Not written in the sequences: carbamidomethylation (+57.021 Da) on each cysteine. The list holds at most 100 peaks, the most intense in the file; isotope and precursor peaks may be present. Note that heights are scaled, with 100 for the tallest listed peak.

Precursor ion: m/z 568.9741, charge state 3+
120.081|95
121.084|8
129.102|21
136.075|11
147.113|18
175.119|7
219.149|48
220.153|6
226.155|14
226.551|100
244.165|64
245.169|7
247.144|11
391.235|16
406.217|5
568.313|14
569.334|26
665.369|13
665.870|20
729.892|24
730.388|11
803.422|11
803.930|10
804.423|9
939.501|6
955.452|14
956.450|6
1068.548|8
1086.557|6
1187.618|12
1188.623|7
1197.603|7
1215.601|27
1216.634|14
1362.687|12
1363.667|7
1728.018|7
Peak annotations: 147.113: y1, 244.165: y2, 391.235: y3, 665.369: y12++, 729.892: y13++, 803.422: y14++, 247.144: b2, 129.102: y1-H2O, 226.155: y2-H2O, 219.149: a2, 120.081: imm. F, 121.084: imm. F isotope, 220.153: a2 isotope, 245.169: y2 isotope, 665.870: y12++ isotope, 730.388: y13++ isotope, 803.930: y14++ isotope
Peptide candidates:
  VFEGNRPSNSIIFPK (90%)
Modified residues: none | Calculated monoisotopic mass: 1703.8995 Da | Precursor mass error: +0.6 ppm | Intensity explained: 57% | Backbone bonds with an ion: 6 of 14 | Precursor neutral mass: 1703.900 Da | Stretches of unproven order: G4-I12

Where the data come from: The origin of the sample is Fomitopsis pinicola. Protease: trypsin. Spectra from Orbitrap Exploris 480.